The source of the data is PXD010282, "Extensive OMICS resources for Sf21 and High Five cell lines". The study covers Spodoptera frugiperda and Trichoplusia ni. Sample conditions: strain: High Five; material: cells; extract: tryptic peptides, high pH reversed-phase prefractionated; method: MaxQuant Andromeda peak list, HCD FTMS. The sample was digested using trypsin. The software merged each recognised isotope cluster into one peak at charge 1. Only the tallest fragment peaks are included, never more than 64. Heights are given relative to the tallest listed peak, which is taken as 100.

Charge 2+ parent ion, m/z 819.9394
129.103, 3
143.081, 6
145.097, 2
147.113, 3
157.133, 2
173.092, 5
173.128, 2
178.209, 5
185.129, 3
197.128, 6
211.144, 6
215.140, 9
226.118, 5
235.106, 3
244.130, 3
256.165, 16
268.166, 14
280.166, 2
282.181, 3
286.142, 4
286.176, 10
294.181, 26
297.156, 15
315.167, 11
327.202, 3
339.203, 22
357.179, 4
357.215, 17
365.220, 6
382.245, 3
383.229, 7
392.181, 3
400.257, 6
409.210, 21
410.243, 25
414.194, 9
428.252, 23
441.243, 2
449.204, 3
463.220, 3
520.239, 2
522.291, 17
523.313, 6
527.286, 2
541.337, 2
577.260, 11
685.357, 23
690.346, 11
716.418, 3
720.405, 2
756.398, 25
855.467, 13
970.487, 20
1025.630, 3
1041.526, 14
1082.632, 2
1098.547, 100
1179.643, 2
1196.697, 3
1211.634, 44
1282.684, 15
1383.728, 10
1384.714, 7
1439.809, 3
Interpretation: AALTALGADVAYIDFK
Estimated probability: 99%
Chemical formula: C76H119N17O23 | Monoisotopic mass: 1637.8665 Da | Error: -1.4 ppm | Matched intensity: 79% | Backbone bonds with an ion: 14 of 15 | From protein: La protein homolog (LOC113506909, A0A7E5WXI8) | Location: 263-278 | Species: Trichoplusia ni
Interpreted peaks:
129.103, 3 y(1)-H2O
143.081, 6 b(2)
145.097, 2 int TA-CO
147.113, 3 y(1)
157.133, 2 int AL-CO
173.092, 5 int TA
173.128, 2 ?
178.209, 5 ?
185.129, 3 int AL
197.128, 6 int LT-H2O
211.144, 6 ?
215.140, 9 int LT
226.118, 5 ?
235.106, 3 int AY
244.130, 3 ?
256.165, 16 b(3)
268.166, 14 int ALT-H2O
280.166, 2 ?
282.181, 3 ?
286.142, 4 int ADV
286.176, 10 int ALT
294.181, 26 y(2)
297.156, 15 ?
315.167, 11 ?
327.202, 3 ?
339.203, 22 b(4)-H2O
357.179, 4 int LGAD
357.215, 17 b(4)
365.220, 6 ?
382.245, 3 ?
383.229, 7 ?
392.181, 3 y(3)-NH3
400.257, 6 a(5)
409.210, 21 y(3)
410.243, 25 b(5)-H2O
414.194, 9 ?
428.252, 23 b(5)
441.243, 2 ?
449.204, 3 int DVAY
463.220, 3 int AYID
520.239, 2 ?
522.291, 17 y(4)
523.313, 6 ?
527.286, 2 ?
541.337, 2 b(6)
577.260, 11 ?
685.357, 23 y(5)
690.346, 11 ?
716.418, 3 ?
720.405, 2 ?
756.398, 25 y(6)
855.467, 13 y(7)
970.487, 20 y(8)
1025.630, 3 ?
1041.526, 14 y(9)
1082.632, 2 ?
1098.547, 100 y(10)
1179.643, 2 ?
1196.697, 3 ?
1211.634, 44 y(11)
1282.684, 15 y(12)
1383.728, 10 y(13)
1384.714, 7 ?
1439.809, 3 ?